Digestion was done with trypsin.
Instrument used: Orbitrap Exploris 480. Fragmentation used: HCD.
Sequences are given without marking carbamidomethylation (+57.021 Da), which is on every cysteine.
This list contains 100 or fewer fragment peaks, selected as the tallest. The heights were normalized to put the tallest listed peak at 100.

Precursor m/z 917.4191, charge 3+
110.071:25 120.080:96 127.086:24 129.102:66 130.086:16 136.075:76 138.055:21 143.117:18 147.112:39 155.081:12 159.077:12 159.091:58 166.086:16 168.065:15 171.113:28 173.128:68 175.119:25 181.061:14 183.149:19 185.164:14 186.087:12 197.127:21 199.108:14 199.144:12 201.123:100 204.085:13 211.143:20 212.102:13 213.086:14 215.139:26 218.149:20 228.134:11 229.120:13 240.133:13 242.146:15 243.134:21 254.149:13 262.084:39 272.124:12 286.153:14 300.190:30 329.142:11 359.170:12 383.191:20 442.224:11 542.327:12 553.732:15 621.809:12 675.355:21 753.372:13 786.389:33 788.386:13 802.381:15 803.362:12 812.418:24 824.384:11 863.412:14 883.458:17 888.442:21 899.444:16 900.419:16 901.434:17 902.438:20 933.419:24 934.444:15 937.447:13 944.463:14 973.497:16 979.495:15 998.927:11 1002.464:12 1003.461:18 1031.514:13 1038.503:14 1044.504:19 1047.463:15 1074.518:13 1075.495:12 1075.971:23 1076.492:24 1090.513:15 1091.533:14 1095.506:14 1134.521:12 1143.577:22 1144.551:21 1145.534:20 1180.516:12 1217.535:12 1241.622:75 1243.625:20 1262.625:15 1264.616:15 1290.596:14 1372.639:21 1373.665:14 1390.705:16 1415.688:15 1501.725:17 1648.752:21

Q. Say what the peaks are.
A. 147.112 = y1 +K, 218.149 = y2 +A, 675.355 = y7, 812.418 = y8 +H, 883.458 = y9 +A, 1241.622 = y12 +PNF, 1648.752 = y15 +FEM, 933.419 = y17(2+) +GC, 998.927 = y18(2+) +M, 1047.463 = y19(2+) +P, 1075.971 = y20(2+) +G, 201.123 = b2 +TV, 300.190 = b3 +V, 1217.535 = b22(2+), 129.102 = y1-H2O, 130.086 = y1-NH3, 173.128 = a2, 242.146 = internal AVA, 359.170 = internal PNF, 110.071 = immonium H, 120.080 = immonium F, 159.091 = immonium W

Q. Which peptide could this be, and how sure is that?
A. TVVWNGPMGCFEMPNFAHGTEAVAK 99%

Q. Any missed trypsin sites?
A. Zero.